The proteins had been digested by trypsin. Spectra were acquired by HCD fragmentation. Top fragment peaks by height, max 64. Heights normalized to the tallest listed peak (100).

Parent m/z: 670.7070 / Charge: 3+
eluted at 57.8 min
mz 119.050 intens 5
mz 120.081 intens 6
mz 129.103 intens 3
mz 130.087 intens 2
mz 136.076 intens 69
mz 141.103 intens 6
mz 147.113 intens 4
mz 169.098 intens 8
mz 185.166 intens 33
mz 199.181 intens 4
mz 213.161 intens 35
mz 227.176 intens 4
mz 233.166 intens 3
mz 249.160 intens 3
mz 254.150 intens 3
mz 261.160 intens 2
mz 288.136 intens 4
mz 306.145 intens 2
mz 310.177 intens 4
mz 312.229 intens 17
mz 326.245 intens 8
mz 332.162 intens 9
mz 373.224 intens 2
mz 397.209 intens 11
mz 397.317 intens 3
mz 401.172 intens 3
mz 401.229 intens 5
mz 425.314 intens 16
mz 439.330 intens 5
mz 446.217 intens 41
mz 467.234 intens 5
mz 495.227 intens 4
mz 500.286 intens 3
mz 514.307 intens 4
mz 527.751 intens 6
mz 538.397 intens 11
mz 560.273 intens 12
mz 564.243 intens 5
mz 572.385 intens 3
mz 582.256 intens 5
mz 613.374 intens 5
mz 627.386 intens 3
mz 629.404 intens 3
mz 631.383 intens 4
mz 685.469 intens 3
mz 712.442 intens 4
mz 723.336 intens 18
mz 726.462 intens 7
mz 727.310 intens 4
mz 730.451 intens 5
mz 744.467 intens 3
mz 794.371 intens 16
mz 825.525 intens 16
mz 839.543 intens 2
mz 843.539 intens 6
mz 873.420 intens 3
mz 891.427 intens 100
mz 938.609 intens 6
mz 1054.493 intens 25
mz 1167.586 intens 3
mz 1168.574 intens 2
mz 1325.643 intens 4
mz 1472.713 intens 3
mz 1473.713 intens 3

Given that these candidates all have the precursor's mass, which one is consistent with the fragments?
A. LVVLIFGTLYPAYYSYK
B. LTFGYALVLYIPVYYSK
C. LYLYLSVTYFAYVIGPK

It is A, LVVLIFGTLYPAYYSYK. Matched b and y ion counts: 19 for A, 3 for B and 1 for C.

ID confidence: 0.99
Matched peaks: 120.081 [imm(F)] | 129.103 [y1-H2O] | 130.087 [y1-NH3] | 136.076 [imm(Y)] | 141.103 [internal PA-CO] | 147.113 [y1] | 169.098 [internal PA] | 185.166 [a2] | 199.181 [internal LI-CO] | 213.161 [b2] | 227.176 [internal LI] | 233.166 [internal IF-CO] | 261.160 [internal IF] | 288.136 [internal FGT-H2O] | 306.145 [internal FGT] | 310.177 [y2] | 312.229 [b3] | 326.245 [internal VLI] | 332.162 [internal YPA] | 397.209 [y3] | 397.317 [a4] | 425.314 [b4] | 446.217 [y7(2+)] | 495.227 [internal YPAY] | 527.751 [y8(2+)] | 538.397 [b5] | 560.273 [y4] | 582.256 [internal PAYYS] | 685.469 [b6] | 723.336 [y5] | 794.371 [y6] | 825.525 [b8-H2O] | 843.539 [b8] | 873.420 [y7-H2O] | 891.427 [y7] | 938.609 [b9-H2O] | 1054.493 [y8] | 1167.586 [y9] | 1325.643 [y11] | 1472.713 [y12] | 1473.713 [y12 iso1]